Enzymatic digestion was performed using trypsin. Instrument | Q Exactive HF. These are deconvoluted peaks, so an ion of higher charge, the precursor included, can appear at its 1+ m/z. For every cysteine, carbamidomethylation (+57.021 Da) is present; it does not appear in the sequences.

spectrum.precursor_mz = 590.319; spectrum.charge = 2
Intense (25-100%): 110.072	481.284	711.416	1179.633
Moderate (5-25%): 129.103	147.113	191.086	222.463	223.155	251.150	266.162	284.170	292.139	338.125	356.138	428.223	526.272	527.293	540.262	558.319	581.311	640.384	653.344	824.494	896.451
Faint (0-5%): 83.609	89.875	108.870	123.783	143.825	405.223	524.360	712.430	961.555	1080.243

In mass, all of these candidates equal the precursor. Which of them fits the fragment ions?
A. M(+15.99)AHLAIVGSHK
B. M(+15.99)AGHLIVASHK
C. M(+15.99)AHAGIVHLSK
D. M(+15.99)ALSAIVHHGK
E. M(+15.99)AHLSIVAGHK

A = M(+15.99)AHLAIVGSHK. b and y ion matches: 14 for A, 6 for B, 5 for C, 3 for D and 8 for E.

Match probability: 0.99
Peak annotations: 147.11 -> y1; 284.17 -> y2; 428.22 -> y4; 527.29 -> y5; 640.38 -> y6; 711.42 -> y7; 824.49 -> y8; 961.56 -> y9; 481.28 -> y9 2+; 356.14 -> b3; 540.26 -> b5; 653.34 -> b6; 405.22 -> b8 2+; 896.45 -> b9; 129.10 -> y1-H2O; 266.16 -> y2-H2O; 292.14 -> b3-CH4SO; 338.13 -> b3-H2O; 191.09 -> a2; 558.32 -> precursor-CH4SO 2+; 581.31 -> precursor-H2O 2+; 1179.63 -> precursor; 223.16 -> internal HL-CO; 251.15 -> internal HL; 110.07 -> Imm-H